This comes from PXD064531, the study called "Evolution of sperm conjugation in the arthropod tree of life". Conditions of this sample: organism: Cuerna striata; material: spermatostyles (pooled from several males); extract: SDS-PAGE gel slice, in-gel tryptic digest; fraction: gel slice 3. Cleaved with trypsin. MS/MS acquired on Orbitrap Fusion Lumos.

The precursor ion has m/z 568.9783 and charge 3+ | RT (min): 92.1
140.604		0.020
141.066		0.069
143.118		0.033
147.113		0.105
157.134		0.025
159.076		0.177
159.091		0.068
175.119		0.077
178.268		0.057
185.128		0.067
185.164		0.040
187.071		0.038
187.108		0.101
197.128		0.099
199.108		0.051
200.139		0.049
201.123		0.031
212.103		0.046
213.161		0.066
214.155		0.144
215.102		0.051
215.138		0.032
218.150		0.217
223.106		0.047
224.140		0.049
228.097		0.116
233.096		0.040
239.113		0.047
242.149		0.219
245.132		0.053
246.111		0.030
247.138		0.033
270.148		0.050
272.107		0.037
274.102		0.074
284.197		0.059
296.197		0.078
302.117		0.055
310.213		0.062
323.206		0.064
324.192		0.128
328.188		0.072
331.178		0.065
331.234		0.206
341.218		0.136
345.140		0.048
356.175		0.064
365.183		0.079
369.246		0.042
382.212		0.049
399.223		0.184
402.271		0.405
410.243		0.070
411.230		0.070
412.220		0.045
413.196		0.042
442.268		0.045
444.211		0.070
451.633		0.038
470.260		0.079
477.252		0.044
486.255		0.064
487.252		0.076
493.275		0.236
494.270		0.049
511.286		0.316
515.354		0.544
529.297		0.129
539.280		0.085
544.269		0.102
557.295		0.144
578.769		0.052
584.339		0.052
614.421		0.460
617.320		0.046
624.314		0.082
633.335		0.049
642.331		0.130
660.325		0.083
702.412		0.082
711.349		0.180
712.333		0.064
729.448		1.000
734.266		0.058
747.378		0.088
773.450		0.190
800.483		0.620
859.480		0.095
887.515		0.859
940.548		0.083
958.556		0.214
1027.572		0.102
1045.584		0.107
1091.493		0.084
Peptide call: QLVSTMSASADVLALAK, 0.99
Theoretical neutral mass: 1703.9128 Da
Mass error: +0.2 ppm
Intensity explained: 68%
From protein: Cytochrome b-c1 complex subunit Rieske, mitochondrial (g.17934, A0A1B6H430)
Position in protein: 72-88
Neutral mass: 1703.913 Da
Stretches of unproven order: Q1-L2, S4-T5
Fragment matches: 141.066 int(SA-H2O) | 147.113 y1 | 157.134 int(LA-CO) | 159.076 int(SA) | 185.128 int(LA) | 185.164 int(LV-CO) | 187.071 int(AD) | 187.108 int(VS) | 200.139 y2-H2O | 201.123 y2-NH3 | 213.161 int(LV) | 214.155 a2 | 215.102 int(DV) | 218.150 y2 | 224.140 b2-H2O | 233.096 int(TM) | 242.149 b2 | 274.102 int(SAD) | 284.197 int(VLA) | 323.206 b3-H2O | 324.192 b3-NH3 | 328.188 int(DVL) | 331.234 y3 | 341.218 b3 | 345.140 int(ASAD) | 369.246 int(LALA) | 399.223 int(ADVL) | 402.271 y4 | 410.243 b4-H2O | 511.286 b5-H2O | 515.354 y5 | 529.297 b5 | 614.421 y6 | 642.331 b6-H2O | 729.448 y7 | 747.378 b7 | 800.483 y8 | 887.515 y9 | 940.548 y10-H2O | 958.556 y10 | 1027.572 y11-H2O | 1045.584 y11 | 1091.493 b11